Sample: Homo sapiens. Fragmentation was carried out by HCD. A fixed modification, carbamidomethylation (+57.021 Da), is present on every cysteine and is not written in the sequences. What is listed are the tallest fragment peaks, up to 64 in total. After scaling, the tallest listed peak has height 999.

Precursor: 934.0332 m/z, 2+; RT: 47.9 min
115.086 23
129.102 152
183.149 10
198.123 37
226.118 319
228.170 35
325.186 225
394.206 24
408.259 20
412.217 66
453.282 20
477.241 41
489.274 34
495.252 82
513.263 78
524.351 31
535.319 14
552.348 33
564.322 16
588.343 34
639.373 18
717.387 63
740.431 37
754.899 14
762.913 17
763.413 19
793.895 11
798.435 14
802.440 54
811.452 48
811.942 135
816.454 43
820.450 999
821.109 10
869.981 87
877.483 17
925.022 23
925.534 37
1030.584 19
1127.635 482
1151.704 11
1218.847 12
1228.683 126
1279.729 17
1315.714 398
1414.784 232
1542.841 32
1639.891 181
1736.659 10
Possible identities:
  KVPQVSTPTLVEVSRNL (99%)
Chemical formula: C82H143N23O26 | Calculated monoisotopic mass: 1866.0575 Da | Precursor mass error: -3.0 ppm | Share of listed intensity explained: 87% | Backbone bonds with an ion: 12 of 16 | Species: Homo sapiens | Precursor neutral mass: 1866.052 Da | Order taken from the database: T9-L10, S14-L17
Fragment annotation:
820.450 y15++
1127.635 y10
1315.714 y12
226.118 internal-PQ
1414.784 y13
325.186 internal-VPQ
1639.891 y15
811.942 y15-NH3++
1228.683 y11
869.981 y16++
513.263 internal-PQVST
412.217 internal-PQVS
717.387 y6
816.454 y7
740.431 b7
198.123 internal-PQ-CO
228.170 b2
588.343 y5
489.274 y4
552.348 b5
1542.841 y14
524.351 a5
925.022 parent-H2O++
453.282 b4
763.413 y14-NH3++
1030.584 y9
639.373 b6
1279.729 b12
762.913 y14-H2O++
564.322 y10++
535.319 b5-NH3